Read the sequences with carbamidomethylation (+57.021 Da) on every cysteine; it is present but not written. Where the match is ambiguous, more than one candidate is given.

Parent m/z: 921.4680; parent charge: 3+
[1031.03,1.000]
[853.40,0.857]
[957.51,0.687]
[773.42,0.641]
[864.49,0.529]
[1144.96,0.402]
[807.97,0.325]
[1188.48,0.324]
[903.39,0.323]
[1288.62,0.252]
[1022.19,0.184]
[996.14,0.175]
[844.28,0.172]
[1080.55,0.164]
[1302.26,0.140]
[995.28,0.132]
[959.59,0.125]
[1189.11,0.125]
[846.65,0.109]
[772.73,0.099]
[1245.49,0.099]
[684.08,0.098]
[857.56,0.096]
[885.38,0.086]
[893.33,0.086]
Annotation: 772.73: b14²⁺, 773.42: y7, 807.97: y14²⁺, 844.28: y8, 864.49: y15²⁺, 903.39: b16²⁺, 957.51: y9, 995.28: b18²⁺, 1022.19: y18-H2O²⁺, 1031.03: y18²⁺, 1080.55: y19²⁺, 1144.96: y20²⁺, 1188.48: y21²⁺, 1245.49: y22²⁺, 1288.62: y23²⁺
What it could be:
1. VSSLSEVFSVLEEHFDLAPVVSESR - very high, 99%
Calculated monoisotopic mass: 2761.3810 Da | Mass error: +0.4 ppm | Bond coverage: 12 of 24 | Neutral mass: 2761.382 Da | Order taken from the database: V1-S2, F8-V10, E12-H14, F15-D16, P19-R25

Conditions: The sample was sourced from Oryza sativa. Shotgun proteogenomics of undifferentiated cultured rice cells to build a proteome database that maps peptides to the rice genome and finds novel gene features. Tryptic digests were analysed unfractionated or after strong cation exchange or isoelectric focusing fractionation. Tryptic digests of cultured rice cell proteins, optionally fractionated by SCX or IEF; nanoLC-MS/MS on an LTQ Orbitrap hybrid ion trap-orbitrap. Sample details: material: undifferentiated cultured cells; extract: tryptic digest. The peptides come from proteins digested with trypsin. Tandem mass spectra were obtained on LTQ Orbitrap. Fragment tolerance: 0.5 m/z.